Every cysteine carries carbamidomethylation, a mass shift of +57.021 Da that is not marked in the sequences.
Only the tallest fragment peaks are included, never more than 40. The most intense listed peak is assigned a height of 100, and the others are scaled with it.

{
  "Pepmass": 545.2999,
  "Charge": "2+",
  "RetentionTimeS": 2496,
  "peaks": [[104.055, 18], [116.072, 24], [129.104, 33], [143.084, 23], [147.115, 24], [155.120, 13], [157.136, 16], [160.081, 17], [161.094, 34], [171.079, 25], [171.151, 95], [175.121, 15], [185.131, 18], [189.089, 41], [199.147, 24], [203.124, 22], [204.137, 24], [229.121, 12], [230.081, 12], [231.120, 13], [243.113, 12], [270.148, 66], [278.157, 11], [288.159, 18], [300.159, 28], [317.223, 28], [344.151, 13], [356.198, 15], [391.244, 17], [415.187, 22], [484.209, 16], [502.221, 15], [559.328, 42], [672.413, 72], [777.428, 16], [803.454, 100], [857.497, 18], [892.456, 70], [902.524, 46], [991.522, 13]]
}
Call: MTNNDILIR
Probability correct: 65%
Alternatives: another sequence or form (confidence 35%)
Precursor neutral mass: 1088.585 Da
Peak labels:
- y1 +R, 175.121
- y7, 857.497
- immonium M, 104.055

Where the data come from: Recorded for this sample: material: bacterial cells; medium: meat simulation medium; time: exponential growth phase. The peptides result from digestion with trypsin. Precursors were fragmented using HCD; instrument: Q Exactive HF-X.